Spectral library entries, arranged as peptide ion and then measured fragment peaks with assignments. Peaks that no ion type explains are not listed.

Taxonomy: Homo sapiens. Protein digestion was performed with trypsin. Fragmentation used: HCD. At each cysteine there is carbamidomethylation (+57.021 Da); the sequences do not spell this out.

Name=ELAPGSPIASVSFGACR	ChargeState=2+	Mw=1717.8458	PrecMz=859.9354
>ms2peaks
155.0823 ... 9 = internal-PG; 215.1401 ... 18 = a2+
224.1051 ... 5 = internal-PGS-H2O; 226.1209 ... 6 = internal-APG
242.1150 ... 38 = internal-PGS; 243.1360 ... 11 = b2+
313.1521 ... 7 = internal-APGS; 452.2532 ... 9 = internal-PGSPI
463.2127 ... 10 = y4+; 523.2897 ... 19 = internal-PGSPIA
537.2717 ... 7 = b6-H2O+; 555.2787 ... 8 = b6+
697.3128 ... 39 = y6+; 703.3562 ... 50 = y14++
703.8539 ... 52 = y14++ isotope; 796.3881 ... 12 = y7+
883.4186 ... 36 = y8+; 954.4627 ... 35 = y9+
1164.5897 ... 100 = y11+; 1308.6410 ... 9 = y13+
1405.7042 ... 8 = y14+; 1406.7031 ... 11 = y14+ isotope
END
Assignment confidence: 0.99